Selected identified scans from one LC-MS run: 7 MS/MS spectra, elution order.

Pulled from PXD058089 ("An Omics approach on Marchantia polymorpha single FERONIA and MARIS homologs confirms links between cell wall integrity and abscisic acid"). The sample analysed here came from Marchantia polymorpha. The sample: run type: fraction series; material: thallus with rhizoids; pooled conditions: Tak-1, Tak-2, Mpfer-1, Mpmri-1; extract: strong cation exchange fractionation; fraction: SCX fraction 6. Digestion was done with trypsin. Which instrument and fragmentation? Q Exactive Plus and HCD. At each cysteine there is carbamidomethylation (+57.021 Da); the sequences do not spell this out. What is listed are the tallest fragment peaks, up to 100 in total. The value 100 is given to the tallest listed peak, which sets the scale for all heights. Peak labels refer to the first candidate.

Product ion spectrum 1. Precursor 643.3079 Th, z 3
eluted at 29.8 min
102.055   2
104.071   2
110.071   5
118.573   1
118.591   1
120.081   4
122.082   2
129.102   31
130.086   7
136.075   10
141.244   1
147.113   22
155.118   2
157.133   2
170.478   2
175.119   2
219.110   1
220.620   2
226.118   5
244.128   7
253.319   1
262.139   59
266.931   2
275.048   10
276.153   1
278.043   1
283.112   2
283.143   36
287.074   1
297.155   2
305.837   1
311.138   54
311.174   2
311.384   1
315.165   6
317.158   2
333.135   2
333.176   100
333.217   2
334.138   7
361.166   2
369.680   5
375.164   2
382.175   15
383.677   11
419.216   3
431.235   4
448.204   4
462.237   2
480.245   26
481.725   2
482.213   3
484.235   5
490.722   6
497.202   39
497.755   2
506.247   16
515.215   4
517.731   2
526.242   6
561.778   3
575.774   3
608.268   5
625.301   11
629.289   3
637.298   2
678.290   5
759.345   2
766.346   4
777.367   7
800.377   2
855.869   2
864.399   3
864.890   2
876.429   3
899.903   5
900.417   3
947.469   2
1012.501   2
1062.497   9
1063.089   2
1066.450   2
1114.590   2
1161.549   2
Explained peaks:
* 147.11 = y1 +K
* 276.15 = y2 +E
* 333.18 = y3 +G
* 448.20 = y4 +D
* 678.29 = y6 +TE
* 777.37 = y7 +V
* 876.43 = y8 +V
* 947.47 = y9 +A
* 1062.50 = y10 +D
* 1161.55 = y11 +V
* 864.40 = y16++
* 899.90 = y17++ +A
* 629.29 = b6
* 766.35 = b7 +H
* 383.68 = b7++
* 490.72 = b9++ +VD
* 526.24 = b10++ +A
* 575.77 = b11++ +V
* 625.30 = b12++ +V
* 129.10 = y1-H2O
* 130.09 = y1-NH3
* 315.17 = y3-H2O
* 759.35 = y7-H2O
* 855.87 = y16-NH3++
* 311.17 = b3-H2O
* 375.16 = b7-NH3++
* 481.73 = b9-H2O++
* 482.21 = b9-NH3++
* 517.73 = b10-NH3++
* 637.30 = prec-NH3+++
* 102.06 = imm. E
* 110.07 = imm. H
Candidate sequences:
* KAEGENHVDAVVTEDGEK picked at isotope +1	high, 99%

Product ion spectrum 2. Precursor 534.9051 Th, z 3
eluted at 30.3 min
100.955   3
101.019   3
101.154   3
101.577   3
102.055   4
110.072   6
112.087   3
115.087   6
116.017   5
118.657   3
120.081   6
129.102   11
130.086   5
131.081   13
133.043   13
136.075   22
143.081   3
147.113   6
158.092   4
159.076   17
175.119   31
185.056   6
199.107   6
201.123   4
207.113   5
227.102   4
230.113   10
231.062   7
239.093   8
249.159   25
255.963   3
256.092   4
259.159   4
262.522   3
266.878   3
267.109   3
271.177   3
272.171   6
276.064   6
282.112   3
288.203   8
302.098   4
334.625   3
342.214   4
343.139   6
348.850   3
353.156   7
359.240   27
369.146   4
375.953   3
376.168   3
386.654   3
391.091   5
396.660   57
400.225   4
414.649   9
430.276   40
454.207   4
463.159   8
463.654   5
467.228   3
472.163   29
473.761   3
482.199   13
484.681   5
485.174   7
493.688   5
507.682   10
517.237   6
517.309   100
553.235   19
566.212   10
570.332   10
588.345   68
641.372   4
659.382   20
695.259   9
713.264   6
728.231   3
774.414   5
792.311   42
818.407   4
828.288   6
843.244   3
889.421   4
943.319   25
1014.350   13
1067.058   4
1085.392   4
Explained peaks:
* 175.12 = y1 +R
* 288.20 = y2 +L
* 359.24 = y3 +A
* 430.28 = y4 +A
* 517.31 = y5 +S
* 259.16 = y5++
* 588.35 = y6 +A
* 659.38 = y7 +A
* 774.41 = y8 +D
* 353.16 = b3 +TNH
* 482.20 = b4 +E
* 553.24 = b5 +A
* 713.26 = b6 +C
* 828.29 = b7 +D
* 414.65 = b7++
* 943.32 = b8 +D
* 472.16 = b8++
* 1014.35 = b9 +A
* 507.68 = b9++
* 1085.39 = b10 +A
* 158.09 = y1-NH3
* 271.18 = y2-NH3
* 342.21 = y3-NH3
* 570.33 = y6-H2O
* 641.37 = y7-H2O
* 695.26 = b6-H2O
* 463.16 = b8-H2O++
* 463.65 = b8-NH3++
* 115.09 = int(AA-CO)
* 131.08 = int(AS-CO)
* 143.08 = int(AA)
* 159.08 = int(AS)
* 230.11 = int(AAS)
* 231.06 = int(DD)
* 267.11 = int(HE)
* 276.06 = int(CD)
* 302.10 = int(DDA)
* 391.09 = int(CDD)
* 102.06 = imm. E
* 110.07 = imm. H
* 112.09 = imm. R-NH3
* 133.04 = imm. C(cam)
Candidate sequences:
* TNHEACDDAASAALR picked at isotope +1	high, 99%

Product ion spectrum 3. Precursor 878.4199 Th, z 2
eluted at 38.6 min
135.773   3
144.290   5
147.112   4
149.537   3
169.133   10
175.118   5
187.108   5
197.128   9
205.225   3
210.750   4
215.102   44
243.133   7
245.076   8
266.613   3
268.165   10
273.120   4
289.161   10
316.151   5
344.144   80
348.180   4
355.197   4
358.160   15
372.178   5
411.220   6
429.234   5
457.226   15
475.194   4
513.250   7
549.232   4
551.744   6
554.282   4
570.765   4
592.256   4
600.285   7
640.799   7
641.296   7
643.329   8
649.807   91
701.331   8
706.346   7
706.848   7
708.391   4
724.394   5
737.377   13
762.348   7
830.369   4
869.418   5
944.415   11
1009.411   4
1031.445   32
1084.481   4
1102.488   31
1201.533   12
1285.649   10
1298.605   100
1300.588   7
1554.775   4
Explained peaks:
* 175.12 = y1 +R
* 289.16 = y2 +N
* 513.25 = y4 +SH
* 600.29 = y5 +S
* 701.33 = y6 +T
* 830.37 = y7 +E
* 944.42 = y8 +N
* 1031.45 = y9 +S
* 1102.49 = y10 +A
* 551.74 = y10++
* 1298.61 = y12 +PV
* 649.81 = y12++
* 706.35 = y13++ +L
* 215.10 = b2 +VD
* 344.14 = b3 +E
* 457.23 = b4 +L
* 554.28 = b5 +P
* 724.39 = b7 +VA
* 1084.48 = y10-H2O
* 640.80 = y12-H2O++
* 641.30 = y12-NH3++
* 762.35 = y14-NH3++
* 187.11 = a2
* 316.15 = a3
* 429.23 = a4
* 169.13 = int(PV-CO)
* 197.13 = int(PV)
* 243.13 = int(EL)
* 245.08 = int(DE)
* 268.17 = int(PVA)
* 273.12 = int(ASN)
* 355.20 = int(PVAS)
* 358.16 = int(DEL)
* 706.85 = y13++ 13C
Candidate sequences:
* VDELPVASNETSSHNR picked at isotope +1	high, 99%

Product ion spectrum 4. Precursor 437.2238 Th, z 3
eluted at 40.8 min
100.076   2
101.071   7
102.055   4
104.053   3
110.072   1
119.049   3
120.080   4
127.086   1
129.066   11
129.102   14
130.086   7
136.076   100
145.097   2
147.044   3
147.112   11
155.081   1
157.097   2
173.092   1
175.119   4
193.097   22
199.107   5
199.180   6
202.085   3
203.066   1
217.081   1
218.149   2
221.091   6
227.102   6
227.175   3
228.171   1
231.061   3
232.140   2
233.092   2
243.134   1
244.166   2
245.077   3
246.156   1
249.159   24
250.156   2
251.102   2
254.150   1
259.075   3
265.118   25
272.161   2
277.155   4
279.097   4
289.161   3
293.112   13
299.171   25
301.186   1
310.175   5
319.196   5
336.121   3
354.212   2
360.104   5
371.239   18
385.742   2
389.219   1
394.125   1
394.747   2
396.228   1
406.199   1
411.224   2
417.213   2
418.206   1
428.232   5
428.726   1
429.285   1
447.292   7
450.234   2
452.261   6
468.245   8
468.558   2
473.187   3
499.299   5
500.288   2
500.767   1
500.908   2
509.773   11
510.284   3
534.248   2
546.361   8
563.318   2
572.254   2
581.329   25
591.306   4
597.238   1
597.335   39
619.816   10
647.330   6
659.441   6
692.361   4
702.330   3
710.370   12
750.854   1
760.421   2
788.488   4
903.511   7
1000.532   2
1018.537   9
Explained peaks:
* 147.11 = y1 +K
* 218.15 = y2 +A
* 319.20 = y3 +T
* 447.29 = y4 +K
* 546.36 = y5 +V
* 659.44 = y6 +L
* 788.49 = y7 +E
* 394.75 = y7++
* 903.51 = y8 +D
* 452.26 = y8++
* 1018.54 = y9 +D
* 509.77 = y9++
* 591.31 = y10++ +Y
* 619.82 = y11++ +G
* 129.07 = b2 +AG
* 129.10 = y1-H2O
* 130.09 = y1-NH3
* 301.19 = y3-H2O
* 429.29 = y4-H2O
* 385.74 = y7-H2O++
* 1000.53 = y9-H2O
* 500.77 = y9-H2O++
* 101.07 = a2
* 336.12 = int(GYD)
* 360.10 = int(DDE)
* 394.13 = int(YDD)
* 473.19 = int(DDEL)
* 102.06 = imm. E
* 136.08 = imm. Y
Candidate sequences:
* AGYDDELVKTAK	fairly high, 90%

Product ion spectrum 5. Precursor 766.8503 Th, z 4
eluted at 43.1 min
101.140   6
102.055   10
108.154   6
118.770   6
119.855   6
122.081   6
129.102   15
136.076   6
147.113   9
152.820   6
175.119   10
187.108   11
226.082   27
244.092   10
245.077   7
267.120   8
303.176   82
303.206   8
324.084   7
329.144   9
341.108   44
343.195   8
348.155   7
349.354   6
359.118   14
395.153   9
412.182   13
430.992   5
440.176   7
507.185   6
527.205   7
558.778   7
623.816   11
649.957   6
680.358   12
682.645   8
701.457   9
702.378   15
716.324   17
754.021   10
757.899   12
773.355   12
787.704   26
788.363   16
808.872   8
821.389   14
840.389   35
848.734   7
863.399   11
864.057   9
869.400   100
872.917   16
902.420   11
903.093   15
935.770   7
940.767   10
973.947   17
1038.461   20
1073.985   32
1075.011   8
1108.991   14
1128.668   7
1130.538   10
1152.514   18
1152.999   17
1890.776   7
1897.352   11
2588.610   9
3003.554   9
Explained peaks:
* 175.12 = y1 +R
* 303.18 = y2 +Q
* 558.78 = y10++
* 773.36 = y14++
* 808.87 = y15++ +A
* 872.92 = y16++ +K
* 973.95 = y18++ +SD
* 1038.46 = y19++ +E
* 1073.99 = y20++ +A
* 716.32 = y20+++
* 1130.54 = y21++ +I
* 754.02 = y21+++
* 787.70 = y22+++ +T
* 821.39 = y23+++ +T
* 840.39 = y24+++ +G
* 869.40 = y25+++ +S
* 902.42 = y26+++ +V
* 940.77 = y27+++ +D
* 244.09 = b2 +EN
* 359.12 = b3 +D
* 788.36 = b16++
* 226.08 = b2-H2O
* 341.11 = b3-H2O
* 440.18 = b4-H2O
* 527.21 = b5-H2O
* 102.06 = a1
* 187.11 = int(VS)
* 329.14 = int(NDV)
Candidate sequences:
* ENDVSGTTIAESDKAGNEETESARPGDQR picked at isotope +1	high, 99%

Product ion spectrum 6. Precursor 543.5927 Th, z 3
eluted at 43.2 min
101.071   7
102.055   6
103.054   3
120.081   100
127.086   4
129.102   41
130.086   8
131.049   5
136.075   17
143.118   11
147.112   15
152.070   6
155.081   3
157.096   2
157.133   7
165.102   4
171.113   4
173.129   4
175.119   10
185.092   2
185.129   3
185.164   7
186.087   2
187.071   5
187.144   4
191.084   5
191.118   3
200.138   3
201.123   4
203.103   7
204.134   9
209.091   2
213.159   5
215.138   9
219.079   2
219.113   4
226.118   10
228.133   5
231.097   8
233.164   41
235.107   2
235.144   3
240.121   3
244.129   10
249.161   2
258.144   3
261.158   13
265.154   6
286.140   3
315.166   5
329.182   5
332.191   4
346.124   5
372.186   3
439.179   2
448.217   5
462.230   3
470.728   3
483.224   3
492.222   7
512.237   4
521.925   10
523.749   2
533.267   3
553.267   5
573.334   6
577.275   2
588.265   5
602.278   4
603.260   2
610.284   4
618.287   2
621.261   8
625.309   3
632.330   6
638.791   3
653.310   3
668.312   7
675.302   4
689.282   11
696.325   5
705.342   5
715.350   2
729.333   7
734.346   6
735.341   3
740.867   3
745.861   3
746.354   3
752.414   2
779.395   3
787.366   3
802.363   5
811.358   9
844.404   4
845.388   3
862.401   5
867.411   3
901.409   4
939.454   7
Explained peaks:
* 147.11 = y1 +K
* 261.16 = y2 +N
* 462.23 = y4 +NS
* 533.27 = y5 +A
* 696.33 = y6 +Y
* 811.36 = y7 +D
* 939.45 = y8 +K
* 705.34 = y12++
* 740.87 = y13++ +A
* 219.08 = b2 +M(ox)A
* 129.10 = y1-H2O
* 130.09 = y1-NH3
* 244.13 = y2-NH3
* 155.08 = b2-CH4SO
* 512.24 = b5-CH4SO
* 675.30 = b12-H2O++
* 191.08 = a2
* 521.93 = prec-CH4SO+++
* 102.06 = imm. E
* 136.08 = imm. Y
Candidate sequences:
* M(ox)AEEVIKDYANSNK picked at isotope +1	high, 99%

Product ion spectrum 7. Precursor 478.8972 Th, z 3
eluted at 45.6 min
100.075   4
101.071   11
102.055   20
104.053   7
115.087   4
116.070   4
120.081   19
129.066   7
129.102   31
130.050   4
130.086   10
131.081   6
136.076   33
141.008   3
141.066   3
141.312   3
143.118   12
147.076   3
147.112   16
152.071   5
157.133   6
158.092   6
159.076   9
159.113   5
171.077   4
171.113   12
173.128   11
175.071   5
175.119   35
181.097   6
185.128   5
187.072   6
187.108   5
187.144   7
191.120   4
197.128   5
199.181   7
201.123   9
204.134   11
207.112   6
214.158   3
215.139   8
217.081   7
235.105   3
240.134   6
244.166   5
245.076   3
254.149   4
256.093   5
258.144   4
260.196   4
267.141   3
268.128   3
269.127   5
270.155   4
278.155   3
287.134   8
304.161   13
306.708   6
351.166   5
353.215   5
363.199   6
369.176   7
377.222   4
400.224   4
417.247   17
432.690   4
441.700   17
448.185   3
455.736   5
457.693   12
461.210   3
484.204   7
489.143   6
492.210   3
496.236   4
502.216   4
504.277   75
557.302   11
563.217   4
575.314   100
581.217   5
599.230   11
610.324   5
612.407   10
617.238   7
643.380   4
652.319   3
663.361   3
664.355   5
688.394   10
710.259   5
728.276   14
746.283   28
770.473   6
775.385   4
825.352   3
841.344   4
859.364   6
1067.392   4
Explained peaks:
* 175.12 = y1 +R
* 304.16 = y2 +E
* 417.25 = y3 +L
* 504.28 = y4 +S
* 575.31 = y5 +A
* 688.39 = y6 +I
* 258.14 = b2 +EK
* 502.22 = b4 +ED
* 617.24 = b5 +D
* 746.28 = b6 +E
* 859.36 = b7 +I
* 158.09 = y1-NH3
* 287.13 = y2-NH3
* 557.30 = y5-H2O
* 240.13 = b2-H2O
* 369.18 = b3-H2O
* 484.20 = b4-H2O
* 599.23 = b5-H2O
* 728.28 = b6-H2O
* 102.06 = a1
* 131.08 = int(AS-CO)
* 141.07 = int(AS-H2O)
* 157.13 = int(IA-CO)
* 159.08 = int(AS)
* 173.13 = int(SL-CO)
* 185.13 = int(IA)
* 201.12 = int(SL)
* 217.08 = int(ED-CO)
* 245.08 = int(ED)
* 489.14 = int(EDDE)
Candidate sequences:
* EKEDDEIASLER picked at isotope +1	high, 99%